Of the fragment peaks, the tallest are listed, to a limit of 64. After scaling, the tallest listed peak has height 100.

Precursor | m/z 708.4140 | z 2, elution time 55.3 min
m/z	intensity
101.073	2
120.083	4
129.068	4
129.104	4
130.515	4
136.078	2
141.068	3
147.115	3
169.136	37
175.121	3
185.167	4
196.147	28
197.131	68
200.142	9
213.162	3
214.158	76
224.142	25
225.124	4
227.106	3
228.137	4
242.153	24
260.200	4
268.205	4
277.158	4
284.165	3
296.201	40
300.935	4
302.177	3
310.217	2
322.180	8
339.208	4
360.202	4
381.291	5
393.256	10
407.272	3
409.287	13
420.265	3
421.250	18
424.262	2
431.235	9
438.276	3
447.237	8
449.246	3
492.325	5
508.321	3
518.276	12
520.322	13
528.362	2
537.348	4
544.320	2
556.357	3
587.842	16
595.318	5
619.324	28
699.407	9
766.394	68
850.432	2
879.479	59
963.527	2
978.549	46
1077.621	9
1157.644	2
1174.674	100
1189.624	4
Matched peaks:
1174.674  y(12)+
214.158  a(2)+
766.394  y(8)+
197.131  int. PV
879.479  y(9)+
978.549  y(10)+
296.201  int. PVV
169.136  int. PV-CO
619.324  y(7)+
224.142  b(2)-H2O+
242.153  b(2)+
421.250  b(4)-NH3+
587.842  y(12)++
520.322  b(5)-NH3+
409.287  int. LPVV
518.276  y(6)+
1077.621  y(11)+
431.235  y(9)-H2O++
699.407  parent-H2O++
322.180  b(3)-NH3+
447.237  y(5)+
360.202  y(4)+
339.208  b(3)+
537.348  b(5)+
225.124  b(2)-NH3+
120.083  immonium F
185.167  int. VI-CO
129.068  int. GA
175.121  y(1)+
556.357  int. PVVIF
420.265  b(4)-H2O+
438.276  b(4)+
213.162  int. VI
101.073  a(1)+
1157.644  y(12)-NH3+
310.217  int. LPV
Peptide call: QLPVVIFTASGGAR, probability 0.99
Modified residues: none
Error: +14.3 ppm
Intensity explained: 85%
Bonds covered: 10 of 13
Protein: Acetyl-coenzyme A carboxylase carboxyl transferase subunit beta (accD, A0AAW8REC1)
Species: Carnobacterium divergens
Stretches of unproven order: Q1-L2, G11-A13

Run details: Conditions of this sample: material: bacterial cells; medium: meat simulation medium; time: exponential growth phase. Proteins were digested with trypsin. How were the spectra acquired? On Q Exactive HF-X, using HCD.